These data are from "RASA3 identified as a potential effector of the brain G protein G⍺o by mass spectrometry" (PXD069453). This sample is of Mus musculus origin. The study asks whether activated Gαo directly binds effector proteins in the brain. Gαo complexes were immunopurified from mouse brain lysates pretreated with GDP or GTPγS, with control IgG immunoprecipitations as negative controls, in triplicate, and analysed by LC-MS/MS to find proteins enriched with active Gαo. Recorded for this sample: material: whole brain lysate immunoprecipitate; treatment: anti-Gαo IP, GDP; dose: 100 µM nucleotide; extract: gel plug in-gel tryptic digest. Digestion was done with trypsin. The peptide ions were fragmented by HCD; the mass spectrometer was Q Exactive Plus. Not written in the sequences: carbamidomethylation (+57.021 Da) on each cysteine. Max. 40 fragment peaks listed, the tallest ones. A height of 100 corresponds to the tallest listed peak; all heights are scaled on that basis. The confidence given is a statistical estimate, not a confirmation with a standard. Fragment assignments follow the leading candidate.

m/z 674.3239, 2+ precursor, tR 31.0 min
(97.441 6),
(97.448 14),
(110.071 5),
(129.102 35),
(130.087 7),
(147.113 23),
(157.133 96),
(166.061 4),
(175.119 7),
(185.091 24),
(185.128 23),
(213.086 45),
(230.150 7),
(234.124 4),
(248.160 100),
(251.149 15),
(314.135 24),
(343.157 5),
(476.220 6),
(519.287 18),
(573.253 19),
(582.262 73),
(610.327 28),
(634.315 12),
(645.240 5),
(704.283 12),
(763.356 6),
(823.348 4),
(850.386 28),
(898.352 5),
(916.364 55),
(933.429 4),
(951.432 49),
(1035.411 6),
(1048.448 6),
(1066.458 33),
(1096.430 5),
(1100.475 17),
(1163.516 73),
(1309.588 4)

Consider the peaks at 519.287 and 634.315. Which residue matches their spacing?
It works out to 115.028, which fits aspartate (D) (residue mass 115.027).

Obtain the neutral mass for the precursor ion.
1346.633 Da, i.e. (m/z − 1.00728) × 2.

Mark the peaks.
y1+ at 147.113 | y2+ at 248.160 | y4+ at 519.287 | y5+ at 634.315 | y6+ at 763.356 | y7+ at 850.386 | y8+ at 951.432 | y8++ at 476.220 | y9+ at 1066.458 | y10+ at 1163.516 | y10++ at 582.262 | b2+ at 185.128 | b10+ at 1100.475 | y1-H2O+ at 129.102 | y1-NH3+ at 130.087 | y2-H2O+ at 230.150 | y8-H2O+ at 933.429 | y9-H2O+ at 1048.448 | y10-H2O++ at 573.253 | a2+ at 157.133 | int. PD-CO at 185.091 | int. PD at 213.086 | int. PDT at 314.135

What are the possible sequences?
ALPDTSEDRDTK (confidence 99%)

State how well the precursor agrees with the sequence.
Theory gives m/z 674.3230; the error is then +1.4 ppm.

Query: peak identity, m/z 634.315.
The ion y5+ accounts for m/z 634.315: the last 5 residues (DRDTK), charge 1+.

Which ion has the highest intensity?
m/z 248.160 corresponds to y2+, i.e. the last 2 residues (TK), charge 1+.

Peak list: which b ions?
b2 and b10.